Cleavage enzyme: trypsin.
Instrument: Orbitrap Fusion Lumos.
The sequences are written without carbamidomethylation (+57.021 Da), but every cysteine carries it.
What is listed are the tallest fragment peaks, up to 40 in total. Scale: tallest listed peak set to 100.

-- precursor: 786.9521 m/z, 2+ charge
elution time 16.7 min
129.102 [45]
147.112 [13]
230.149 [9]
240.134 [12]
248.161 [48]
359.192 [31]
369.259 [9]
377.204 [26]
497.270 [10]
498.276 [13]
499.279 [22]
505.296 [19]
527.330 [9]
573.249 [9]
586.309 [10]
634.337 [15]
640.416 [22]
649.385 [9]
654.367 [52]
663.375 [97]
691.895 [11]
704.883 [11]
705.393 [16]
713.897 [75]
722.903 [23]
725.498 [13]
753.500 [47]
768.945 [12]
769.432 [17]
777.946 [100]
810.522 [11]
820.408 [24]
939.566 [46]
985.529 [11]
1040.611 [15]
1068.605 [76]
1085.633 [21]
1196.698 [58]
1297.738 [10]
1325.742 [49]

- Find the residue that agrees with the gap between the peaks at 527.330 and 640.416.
  Subtraction gives 113.086, which matches the residue mass of leucine or isoleucine (L/I) (113.084).

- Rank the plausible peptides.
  {"RLVSALIGEEKETK": "99%"}

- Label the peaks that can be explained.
  y1-H2O 129.102
y1 147.112
y2-H2O 230.149
y2 248.161
y3-H2O 359.192
b3 369.259
y3 377.204
y4 505.296
b5 527.330
y5 634.337
b6 640.416
b12-H2O++ 654.367
b12++ 663.375
b13-H2O++ 704.883
b13-NH3++ 705.393
b13++ 713.897
a7 725.498
b7 753.500
parent-H2O++ 777.946
b8 810.522
y7 820.408
b9 939.566
a10 1040.611
b10 1068.605
b11 1196.698
b12 1325.742

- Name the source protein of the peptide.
  A-kinase anchor protein 4 (AKAP4, Q5JQC9), residues 429 to 442.